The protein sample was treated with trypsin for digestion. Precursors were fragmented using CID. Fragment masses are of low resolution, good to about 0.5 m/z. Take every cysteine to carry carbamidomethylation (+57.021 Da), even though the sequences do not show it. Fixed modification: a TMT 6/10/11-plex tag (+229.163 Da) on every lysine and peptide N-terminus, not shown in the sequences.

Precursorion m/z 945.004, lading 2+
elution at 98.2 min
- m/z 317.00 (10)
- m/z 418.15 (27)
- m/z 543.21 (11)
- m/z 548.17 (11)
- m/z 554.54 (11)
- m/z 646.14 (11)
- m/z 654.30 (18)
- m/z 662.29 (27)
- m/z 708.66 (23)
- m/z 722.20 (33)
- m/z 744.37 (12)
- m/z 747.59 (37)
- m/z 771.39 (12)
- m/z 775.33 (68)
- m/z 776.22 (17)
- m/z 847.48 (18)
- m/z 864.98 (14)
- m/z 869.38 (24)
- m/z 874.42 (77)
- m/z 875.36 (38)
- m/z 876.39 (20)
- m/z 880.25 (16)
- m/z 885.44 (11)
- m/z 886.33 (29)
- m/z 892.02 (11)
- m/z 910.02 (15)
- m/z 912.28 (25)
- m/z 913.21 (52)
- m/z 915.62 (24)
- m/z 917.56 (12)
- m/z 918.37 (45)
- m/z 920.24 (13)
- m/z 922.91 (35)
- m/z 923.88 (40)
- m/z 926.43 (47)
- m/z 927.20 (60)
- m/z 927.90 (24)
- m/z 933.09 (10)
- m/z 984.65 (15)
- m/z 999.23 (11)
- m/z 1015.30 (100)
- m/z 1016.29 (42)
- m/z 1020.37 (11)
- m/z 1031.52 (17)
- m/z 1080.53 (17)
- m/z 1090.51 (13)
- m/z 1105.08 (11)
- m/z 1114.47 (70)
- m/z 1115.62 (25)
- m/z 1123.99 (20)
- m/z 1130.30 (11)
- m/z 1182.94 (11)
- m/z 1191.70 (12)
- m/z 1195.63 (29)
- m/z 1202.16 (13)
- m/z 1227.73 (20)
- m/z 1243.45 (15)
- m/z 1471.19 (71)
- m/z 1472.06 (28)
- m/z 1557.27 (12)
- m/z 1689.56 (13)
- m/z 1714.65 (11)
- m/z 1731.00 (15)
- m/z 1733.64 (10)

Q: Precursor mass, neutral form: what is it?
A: In daltons, 1887.993, from (m/z − 1.00728) × 2.

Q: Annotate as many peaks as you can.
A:
317.00	b1+
418.15	b2+
662.29	b4+
744.37	y7+
775.33	b5+
776.22	b5+ 13C
874.42	b6+
875.36	b6+ 13C
918.37	y9+
1015.30	y10+
1016.29	y10+ 13C
1114.47	y11+
1115.62	y11+ 13C
1714.65	b15+

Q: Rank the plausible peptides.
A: STPFIVPSSPTEQGGR (confident)

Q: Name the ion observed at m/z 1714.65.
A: The ion observed at m/z 1714.65 is b15+. It represents the first 15 residues (STPFIVPSSPTEQGG), charge 1+.